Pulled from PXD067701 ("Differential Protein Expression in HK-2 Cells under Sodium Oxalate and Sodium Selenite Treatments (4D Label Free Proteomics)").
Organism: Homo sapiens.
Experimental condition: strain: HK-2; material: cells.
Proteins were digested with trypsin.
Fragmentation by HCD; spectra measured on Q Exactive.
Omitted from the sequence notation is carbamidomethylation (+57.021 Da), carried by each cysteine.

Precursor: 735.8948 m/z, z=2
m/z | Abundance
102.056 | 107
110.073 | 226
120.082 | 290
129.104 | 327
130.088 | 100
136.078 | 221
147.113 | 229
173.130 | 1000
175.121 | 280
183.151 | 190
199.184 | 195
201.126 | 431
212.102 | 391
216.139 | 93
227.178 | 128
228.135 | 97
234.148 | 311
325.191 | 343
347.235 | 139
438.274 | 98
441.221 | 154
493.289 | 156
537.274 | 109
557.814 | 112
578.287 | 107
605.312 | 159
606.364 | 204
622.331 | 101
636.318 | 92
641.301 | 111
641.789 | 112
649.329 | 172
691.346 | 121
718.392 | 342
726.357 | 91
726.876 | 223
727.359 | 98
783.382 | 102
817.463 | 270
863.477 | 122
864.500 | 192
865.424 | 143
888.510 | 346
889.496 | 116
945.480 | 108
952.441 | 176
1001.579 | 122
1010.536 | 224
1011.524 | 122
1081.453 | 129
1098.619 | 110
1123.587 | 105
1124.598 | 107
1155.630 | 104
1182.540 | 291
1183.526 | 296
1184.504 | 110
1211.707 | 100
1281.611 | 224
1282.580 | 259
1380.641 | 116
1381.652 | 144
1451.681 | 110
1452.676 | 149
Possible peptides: {"EGEGPIAVIMTPTR": 0.99}
Formula: C63H107N17O21S; Explained intensity: 17%; Cleavages seen: 7 of 13; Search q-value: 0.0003; Specificity: one end was not made by the enzyme; Stretches of unproven order: E1-G4, M10-T13
Assigned peaks:
y8 888.510
y6 718.392
y1 175.121
y7 817.463
prec-H2O++ 726.876
y5 605.312
y9 1001.579
y10 1098.619
a1 102.056
prec-NH3++ 727.359